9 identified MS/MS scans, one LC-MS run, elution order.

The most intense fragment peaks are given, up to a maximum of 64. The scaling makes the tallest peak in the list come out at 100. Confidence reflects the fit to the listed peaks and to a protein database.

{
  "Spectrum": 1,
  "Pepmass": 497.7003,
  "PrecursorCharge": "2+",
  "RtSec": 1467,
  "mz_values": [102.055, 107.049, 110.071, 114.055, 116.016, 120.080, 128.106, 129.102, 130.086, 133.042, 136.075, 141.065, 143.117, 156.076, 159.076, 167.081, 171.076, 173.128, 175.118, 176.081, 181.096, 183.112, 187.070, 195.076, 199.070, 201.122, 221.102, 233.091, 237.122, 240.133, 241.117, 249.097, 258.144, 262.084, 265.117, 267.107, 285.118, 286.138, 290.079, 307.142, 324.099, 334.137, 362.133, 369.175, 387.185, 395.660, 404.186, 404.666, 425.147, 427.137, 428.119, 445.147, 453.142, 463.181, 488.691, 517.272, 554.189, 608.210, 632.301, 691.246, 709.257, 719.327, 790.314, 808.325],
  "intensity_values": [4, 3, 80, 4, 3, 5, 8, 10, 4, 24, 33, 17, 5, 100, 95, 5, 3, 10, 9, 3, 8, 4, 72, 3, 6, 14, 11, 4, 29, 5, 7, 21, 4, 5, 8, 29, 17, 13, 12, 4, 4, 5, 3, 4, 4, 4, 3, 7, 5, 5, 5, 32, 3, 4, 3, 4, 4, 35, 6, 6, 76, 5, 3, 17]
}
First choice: DAVTYC[+57.0215]EH, secure
Peaks accounted for: 102.06 -> imm(E); 110.07 -> imm(H); 133.04 -> imm(C(cam)); 136.08 -> imm(Y); 156.08 -> y(1); 159.08 -> a(2); 173.13 -> internal VT-CO; 183.11 -> internal VT-H2O; 187.07 -> b(2); 201.12 -> internal VT; 237.12 -> internal TY-CO; 258.14 -> a(3); 262.08 -> internal C[+57.0215]E-CO; 265.12 -> internal TY; 267.11 -> y(2)-H2O; 285.12 -> y(2); 286.14 -> b(3); 290.08 -> internal C[+57.0215]E; 324.10 -> internal YC[+57.0215]; 369.18 -> b(4)-H2O; 387.19 -> b(4); 395.66 -> y(6)-H2O 2+; 404.67 -> y(6) 2+; 425.15 -> internal TYC[+57.0215]; 427.14 -> y(3)-H2O; 445.15 -> y(3); 453.14 -> internal YC[+57.0215]E; 488.69 -> precursor-H2O 2+; 554.19 -> internal TYC[+57.0215]E; 608.21 -> y(4); 691.25 -> y(5)-H2O; 709.26 -> y(5); 790.31 -> y(6)-H2O; 808.33 -> y(6)

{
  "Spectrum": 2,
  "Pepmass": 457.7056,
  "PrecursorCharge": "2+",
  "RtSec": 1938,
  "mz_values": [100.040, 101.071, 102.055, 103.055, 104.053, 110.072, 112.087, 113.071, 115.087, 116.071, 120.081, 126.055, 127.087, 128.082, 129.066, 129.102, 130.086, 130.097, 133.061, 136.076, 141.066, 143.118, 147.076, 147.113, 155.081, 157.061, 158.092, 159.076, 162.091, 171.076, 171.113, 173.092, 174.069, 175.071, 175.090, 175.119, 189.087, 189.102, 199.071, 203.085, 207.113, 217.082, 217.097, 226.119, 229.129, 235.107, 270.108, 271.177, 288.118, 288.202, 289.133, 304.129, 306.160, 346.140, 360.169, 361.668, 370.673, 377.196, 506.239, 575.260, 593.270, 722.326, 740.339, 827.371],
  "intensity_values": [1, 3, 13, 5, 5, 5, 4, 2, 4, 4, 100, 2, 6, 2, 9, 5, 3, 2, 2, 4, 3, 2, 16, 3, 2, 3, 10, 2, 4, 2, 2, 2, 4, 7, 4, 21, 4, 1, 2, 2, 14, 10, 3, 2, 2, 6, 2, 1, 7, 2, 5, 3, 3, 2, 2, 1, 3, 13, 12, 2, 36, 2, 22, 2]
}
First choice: SSFSEAMR, secure
Peaks accounted for: 102.06 -> imm(E); 104.05 -> imm(M); 112.09 -> imm(R-NH3); 120.08 -> imm(F); 147.08 -> a(2); 157.06 -> b(2)-H2O; 158.09 -> y(1)-NH3; 175.07 -> b(2); 175.09 -> internal AM-CO; 175.12 -> y(1); 189.09 -> internal SE-CO; 199.07 -> internal SE-H2O; 203.09 -> internal AM; 207.11 -> internal SF-CO; 217.08 -> internal SE; 217.10 -> internal SF-H2O; 235.11 -> internal SF; 270.11 -> internal SEA-H2O; 288.12 -> internal SEA; 289.13 -> y(2)-NH3; 304.13 -> b(3)-H2O; 306.16 -> y(2); 360.17 -> y(3)-NH3; 361.67 -> y(6)-H2O 2+; 370.67 -> y(6) 2+; 377.20 -> y(3); 506.24 -> y(4); 575.26 -> y(5)-H2O; 593.27 -> y(5); 722.33 -> y(6)-H2O; 740.34 -> y(6); 827.37 -> y(7)

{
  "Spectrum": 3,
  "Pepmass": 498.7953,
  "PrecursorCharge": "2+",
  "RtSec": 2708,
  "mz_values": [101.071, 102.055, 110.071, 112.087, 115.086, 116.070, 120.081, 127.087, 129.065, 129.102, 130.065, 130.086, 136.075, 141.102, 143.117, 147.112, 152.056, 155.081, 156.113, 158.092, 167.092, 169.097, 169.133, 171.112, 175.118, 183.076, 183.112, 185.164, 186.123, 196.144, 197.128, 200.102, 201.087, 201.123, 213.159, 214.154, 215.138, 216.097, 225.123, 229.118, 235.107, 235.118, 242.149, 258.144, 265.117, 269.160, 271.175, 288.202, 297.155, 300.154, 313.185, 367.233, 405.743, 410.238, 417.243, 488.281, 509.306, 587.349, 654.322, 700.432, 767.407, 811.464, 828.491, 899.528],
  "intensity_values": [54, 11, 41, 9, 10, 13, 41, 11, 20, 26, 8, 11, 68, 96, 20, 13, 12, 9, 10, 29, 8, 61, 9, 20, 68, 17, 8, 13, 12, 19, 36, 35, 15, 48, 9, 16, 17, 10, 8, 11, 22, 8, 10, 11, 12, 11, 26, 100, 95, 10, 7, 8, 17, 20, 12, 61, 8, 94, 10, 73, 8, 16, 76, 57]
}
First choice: PAQIVAEIR, secure
Peaks accounted for: 101.07 -> imm(Q); 102.06 -> imm(E); 112.09 -> imm(R-NH3); 141.10 -> a(2); 143.12 -> internal VA-CO; 158.09 -> y(1)-NH3; 169.10 -> b(2); 171.11 -> internal VA; 175.12 -> y(1); 183.08 -> internal AE-H2O; 185.16 -> internal IV-CO; 200.10 -> internal AQ; 201.09 -> internal AE; 213.16 -> internal IV; 214.15 -> internal QI-CO; 242.15 -> internal QI; 269.16 -> a(3); 271.18 -> y(2)-NH3; 288.20 -> y(2); 297.16 -> b(3); 300.15 -> internal VAE; 313.19 -> internal AQI; 405.74 -> y(7)-H2O 2+; 410.24 -> b(4); 417.24 -> y(3); 488.28 -> y(4); 509.31 -> b(5); 587.35 -> y(5); 700.43 -> y(6); 811.46 -> y(7)-NH3; 828.49 -> y(7); 899.53 -> y(8)

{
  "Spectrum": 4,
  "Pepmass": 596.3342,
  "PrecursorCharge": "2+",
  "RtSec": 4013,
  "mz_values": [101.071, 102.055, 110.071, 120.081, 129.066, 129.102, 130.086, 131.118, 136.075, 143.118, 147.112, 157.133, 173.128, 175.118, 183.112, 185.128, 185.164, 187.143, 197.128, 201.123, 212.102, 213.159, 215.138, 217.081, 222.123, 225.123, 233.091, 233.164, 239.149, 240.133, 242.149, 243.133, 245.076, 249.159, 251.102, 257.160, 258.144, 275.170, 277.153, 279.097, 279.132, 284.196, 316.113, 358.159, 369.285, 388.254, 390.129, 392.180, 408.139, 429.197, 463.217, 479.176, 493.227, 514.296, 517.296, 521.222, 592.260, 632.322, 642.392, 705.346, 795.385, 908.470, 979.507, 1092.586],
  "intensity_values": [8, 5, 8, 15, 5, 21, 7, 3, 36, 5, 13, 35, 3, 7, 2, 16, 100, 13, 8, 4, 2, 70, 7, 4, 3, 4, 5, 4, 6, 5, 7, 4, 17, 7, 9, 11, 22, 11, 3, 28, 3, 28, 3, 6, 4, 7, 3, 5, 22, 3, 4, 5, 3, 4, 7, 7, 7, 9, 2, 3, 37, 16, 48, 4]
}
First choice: VLAIYDEIQK, secure
Peaks accounted for: 101.07 -> imm(Q); 102.06 -> imm(E); 129.10 -> y(1)-H2O; 130.09 -> y(1)-NH3; 136.08 -> imm(Y); 147.11 -> y(1); 157.13 -> internal LA-CO; 185.13 -> internal LA; 185.16 -> a(2); 213.16 -> b(2); 215.14 -> internal EI-CO; 217.08 -> internal DE-CO; 225.12 -> internal EI-H2O; 242.15 -> internal IQ; 243.13 -> internal EI; 245.08 -> internal DE; 249.16 -> internal IY-CO; 251.10 -> internal YD-CO; 257.16 -> y(2)-H2O; 258.14 -> y(2)-NH3; 275.17 -> y(2); 277.15 -> internal IY; 279.10 -> internal YD; 284.20 -> b(3); 358.16 -> internal DEI; 388.25 -> y(3); 390.13 -> internal YDE-H2O; 392.18 -> internal IYD; 408.14 -> internal YDE; 463.22 -> internal AIYD; 517.30 -> y(4); 521.22 -> internal IYDE; 632.32 -> y(5); 795.39 -> y(6); 908.47 -> y(7); 979.51 -> y(8); 1092.59 -> y(9)

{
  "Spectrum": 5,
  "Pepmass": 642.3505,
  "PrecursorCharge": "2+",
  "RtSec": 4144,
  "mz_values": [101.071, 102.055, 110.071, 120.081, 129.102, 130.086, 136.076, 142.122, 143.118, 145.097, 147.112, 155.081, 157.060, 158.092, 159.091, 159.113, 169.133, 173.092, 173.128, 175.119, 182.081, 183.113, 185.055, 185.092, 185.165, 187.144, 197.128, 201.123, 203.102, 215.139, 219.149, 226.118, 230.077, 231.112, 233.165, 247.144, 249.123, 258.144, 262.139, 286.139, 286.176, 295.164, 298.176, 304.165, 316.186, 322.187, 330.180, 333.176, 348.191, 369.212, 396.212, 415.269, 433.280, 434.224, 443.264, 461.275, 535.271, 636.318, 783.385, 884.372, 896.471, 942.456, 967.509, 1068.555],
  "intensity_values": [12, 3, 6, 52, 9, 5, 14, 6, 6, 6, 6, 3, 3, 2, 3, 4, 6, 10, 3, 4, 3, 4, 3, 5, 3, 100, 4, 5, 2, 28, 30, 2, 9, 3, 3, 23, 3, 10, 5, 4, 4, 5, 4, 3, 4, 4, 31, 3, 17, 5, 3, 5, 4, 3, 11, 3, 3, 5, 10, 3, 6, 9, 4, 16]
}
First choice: TITALFTTTADK picked at isotope +1, secure
Peaks accounted for: 120.08 -> imm(F); 129.10 -> y(1)-H2O; 130.09 -> y(1)-NH3; 145.10 -> internal TA-CO; 147.11 -> y(1); 155.08 -> internal TA-H2O; 173.09 -> internal TA; 185.09 -> internal TT-H2O; 187.14 -> a(2); 197.13 -> b(2)-H2O; 203.10 -> internal TT; 215.14 -> b(2); 231.11 -> internal FT-H2O; 249.12 -> internal FT; 262.14 -> y(2); 286.18 -> internal ITA; 298.18 -> b(3)-H2O; 316.19 -> b(3); 333.18 -> y(3); 369.21 -> b(4)-H2O; 434.22 -> y(4); 535.27 -> y(5); 636.32 -> y(6); 783.39 -> y(7); 896.47 -> y(8); 967.51 -> y(9); 1068.56 -> y(10)

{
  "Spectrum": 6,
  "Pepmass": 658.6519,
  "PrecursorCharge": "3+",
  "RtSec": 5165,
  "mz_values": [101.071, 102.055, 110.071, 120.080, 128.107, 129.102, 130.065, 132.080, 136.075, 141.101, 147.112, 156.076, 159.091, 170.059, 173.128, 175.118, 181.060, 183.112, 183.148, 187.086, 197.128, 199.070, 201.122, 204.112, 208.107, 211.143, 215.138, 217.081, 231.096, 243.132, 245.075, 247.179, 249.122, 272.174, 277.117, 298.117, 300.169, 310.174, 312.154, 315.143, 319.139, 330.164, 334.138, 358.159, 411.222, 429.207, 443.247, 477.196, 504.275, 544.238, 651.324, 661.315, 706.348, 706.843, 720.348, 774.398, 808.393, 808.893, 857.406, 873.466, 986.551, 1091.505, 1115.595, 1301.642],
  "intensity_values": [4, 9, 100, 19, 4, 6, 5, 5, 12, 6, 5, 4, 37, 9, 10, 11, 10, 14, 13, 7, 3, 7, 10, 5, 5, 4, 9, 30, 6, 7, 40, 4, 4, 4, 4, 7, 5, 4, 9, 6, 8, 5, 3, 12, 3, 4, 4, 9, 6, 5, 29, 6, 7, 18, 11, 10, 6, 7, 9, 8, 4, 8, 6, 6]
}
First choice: DELWQPISFHSESIER picked at isotope +1, secure
Peaks accounted for: 101.07 -> imm(Q); 102.06 -> imm(E); 110.07 -> imm(H); 120.08 -> imm(F); 159.09 -> imm(W); 173.13 -> internal IS-CO; 175.12 -> y(1); 183.11 -> internal IS-H2O; 183.15 -> internal PI-CO; 201.12 -> internal IS; 211.14 -> internal PI; 215.14 -> internal EL-CO; 217.08 -> a(2); 243.13 -> internal EL; 245.08 -> b(2); 272.17 -> internal LW-CO; 300.17 -> internal LW; 315.14 -> internal WQ; 330.16 -> a(3); 358.16 -> b(3); 429.21 -> y(7) 2+; 504.28 -> y(4); 544.24 -> b(4); 651.32 -> y(11) 2+; 706.35 -> y(12)-H2O 2+; 706.84 -> y(12)-NH3 2+; 720.35 -> y(6); 808.39 -> y(13) 2+; 808.89 -> y(13) 2+ 13C; 857.41 -> y(7); 1091.51 -> y(9); 1301.64 -> y(11)

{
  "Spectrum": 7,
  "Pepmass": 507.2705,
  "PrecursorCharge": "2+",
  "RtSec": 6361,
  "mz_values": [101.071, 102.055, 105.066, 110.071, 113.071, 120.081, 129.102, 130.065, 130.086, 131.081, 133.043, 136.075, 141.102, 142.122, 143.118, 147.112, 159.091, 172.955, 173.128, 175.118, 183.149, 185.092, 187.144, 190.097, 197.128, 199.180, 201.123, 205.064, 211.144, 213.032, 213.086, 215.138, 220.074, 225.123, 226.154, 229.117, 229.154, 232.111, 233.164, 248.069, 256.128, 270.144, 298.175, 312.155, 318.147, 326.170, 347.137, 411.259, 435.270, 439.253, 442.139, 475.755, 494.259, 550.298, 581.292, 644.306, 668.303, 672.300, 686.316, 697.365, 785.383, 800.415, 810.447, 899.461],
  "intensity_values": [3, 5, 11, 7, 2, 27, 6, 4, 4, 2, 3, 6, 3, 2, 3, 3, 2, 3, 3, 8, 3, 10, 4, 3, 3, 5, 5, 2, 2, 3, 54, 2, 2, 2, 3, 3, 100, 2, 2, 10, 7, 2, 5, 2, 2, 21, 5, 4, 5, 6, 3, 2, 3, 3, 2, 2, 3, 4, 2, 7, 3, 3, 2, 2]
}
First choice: SC[+57.0215]VPDILPL, probable
Peaks accounted for: 133.04 -> imm(C(cam)); 211.14 -> y(2)-H2O; 220.07 -> a(2); 229.15 -> y(2); 248.07 -> b(2); 312.16 -> internal VPD; 326.17 -> internal PDI; 347.14 -> b(3); 439.25 -> internal PDIL; 644.31 -> a(6); 672.30 -> b(6); 785.38 -> b(7)

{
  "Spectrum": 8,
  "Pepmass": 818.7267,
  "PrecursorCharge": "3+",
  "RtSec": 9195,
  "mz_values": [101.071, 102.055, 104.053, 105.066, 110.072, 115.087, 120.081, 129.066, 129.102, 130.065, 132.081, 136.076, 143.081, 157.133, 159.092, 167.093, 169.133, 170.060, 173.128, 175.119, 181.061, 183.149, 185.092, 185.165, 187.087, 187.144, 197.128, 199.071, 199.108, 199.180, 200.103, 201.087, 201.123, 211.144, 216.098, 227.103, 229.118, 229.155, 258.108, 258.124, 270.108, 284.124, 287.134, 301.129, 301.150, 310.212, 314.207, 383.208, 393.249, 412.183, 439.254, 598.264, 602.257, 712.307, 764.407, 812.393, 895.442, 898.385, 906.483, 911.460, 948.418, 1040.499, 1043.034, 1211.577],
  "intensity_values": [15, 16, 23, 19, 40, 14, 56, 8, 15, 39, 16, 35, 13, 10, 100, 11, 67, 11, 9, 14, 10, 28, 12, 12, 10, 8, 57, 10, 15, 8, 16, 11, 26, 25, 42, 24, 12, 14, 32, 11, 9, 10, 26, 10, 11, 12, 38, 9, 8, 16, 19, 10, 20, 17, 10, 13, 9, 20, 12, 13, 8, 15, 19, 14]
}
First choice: SQAWEPLVEMAPEGQWNWPVV picked at isotope +1, probable
Peaks accounted for: 101.07 -> imm(Q); 102.06 -> imm(E); 104.05 -> imm(M); 159.09 -> imm(W); 199.07 -> b(2)-NH3; 216.10 -> b(2); 270.11 -> b(3)-NH3; 284.12 -> internal PEG; 287.13 -> b(3); 310.21 -> internal PLV; 314.21 -> y(3); 383.21 -> internal WPV; 412.18 -> internal PEGQ; 439.25 -> internal EPLV; 598.26 -> internal PEGQW; 602.26 -> b(5); 712.31 -> internal PEGQWN; 812.39 -> b(7); 911.46 -> b(8); 1040.50 -> b(9); 1211.58 -> y(10)

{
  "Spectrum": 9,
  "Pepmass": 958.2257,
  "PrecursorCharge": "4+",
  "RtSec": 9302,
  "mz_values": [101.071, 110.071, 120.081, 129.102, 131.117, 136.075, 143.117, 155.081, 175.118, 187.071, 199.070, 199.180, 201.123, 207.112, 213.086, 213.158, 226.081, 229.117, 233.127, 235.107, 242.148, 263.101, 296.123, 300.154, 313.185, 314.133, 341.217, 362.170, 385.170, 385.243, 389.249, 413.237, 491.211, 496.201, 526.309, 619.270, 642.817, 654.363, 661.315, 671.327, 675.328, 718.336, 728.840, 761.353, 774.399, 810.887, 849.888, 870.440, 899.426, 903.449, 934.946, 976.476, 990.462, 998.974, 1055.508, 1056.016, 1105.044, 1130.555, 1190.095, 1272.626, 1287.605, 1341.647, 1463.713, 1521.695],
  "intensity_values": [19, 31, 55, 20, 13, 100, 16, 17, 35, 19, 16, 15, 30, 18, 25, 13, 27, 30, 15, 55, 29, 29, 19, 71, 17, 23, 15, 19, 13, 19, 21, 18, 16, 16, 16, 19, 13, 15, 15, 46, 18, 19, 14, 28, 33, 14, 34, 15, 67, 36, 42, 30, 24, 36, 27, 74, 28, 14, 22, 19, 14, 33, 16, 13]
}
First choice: ADLIDFVEPDTAYAVVLQAVNQDGPGPYSEQHTIR picked at isotope +1, secure
Peaks accounted for: 101.07 -> imm(Q); 110.07 -> imm(H); 120.08 -> imm(F); 136.08 -> imm(Y); 155.08 -> internal GP; 175.12 -> y(1); 187.07 -> b(2); 201.12 -> internal DL-CO; 207.11 -> internal AY-CO; 213.09 -> internal PD; 213.16 -> internal VL; 229.12 -> internal DL; 235.11 -> internal AY; 242.15 -> internal LQ; 263.10 -> internal DF; 296.12 -> internal PDT-H2O; 300.15 -> b(3); 313.19 -> internal LQA; 314.13 -> internal PDT; 341.22 -> internal VLQ; 362.17 -> internal DFV; 385.17 -> internal PDTA; 385.24 -> a(4); 389.25 -> y(3); 413.24 -> b(4); 491.21 -> internal DFVE; 526.31 -> y(4); 619.27 -> internal PDTAYA; 642.82 -> y(11) 2+; 654.36 -> y(5); 671.33 -> y(12) 2+; 675.33 -> b(6); 728.84 -> y(13) 2+; 774.40 -> b(7); 849.89 -> y(15) 2+; 870.44 -> y(7); 899.43 -> y(16) 2+; 903.45 -> b(8); 934.95 -> y(17) 2+; 990.46 -> y(18)-NH3 2+; 998.97 -> y(18) 2+; 1055.51 -> y(19) 2+; 1056.02 -> y(19) 2+ 13C; 1105.04 -> y(20) 2+; 1130.56 -> y(9); 1190.10 -> y(22) 2+; 1287.61 -> b(12); 1341.65 -> y(12); 1463.71 -> y(27) 2+; 1521.70 -> b(14)

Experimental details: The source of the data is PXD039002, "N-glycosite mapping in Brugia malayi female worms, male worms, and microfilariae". Origin (species): Brugia malayi. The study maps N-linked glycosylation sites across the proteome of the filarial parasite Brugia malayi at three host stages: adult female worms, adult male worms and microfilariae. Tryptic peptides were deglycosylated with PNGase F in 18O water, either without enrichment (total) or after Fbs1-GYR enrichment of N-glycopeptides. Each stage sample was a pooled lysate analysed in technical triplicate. Worm lysis in SDS/DTT, FASP trypsin digestion, optional Fbs1-GYR N-glycopeptide enrichment, PNGase F deglycosylation in 18O water; nanoLC C18 (Aurora 25 cm) 180 min gradient, Q Exactive, top-10 stepped-energy HCD, technical triplicates. Sample conditions: material: microfilariae; time: microfilariae; treatment: PNGase F deglycosylation in 18O water; extract: total tryptic peptides (no enrichment). Proteins were proteolysed with trypsin. Spectra were recorded on Q Exactive using HCD fragmentation.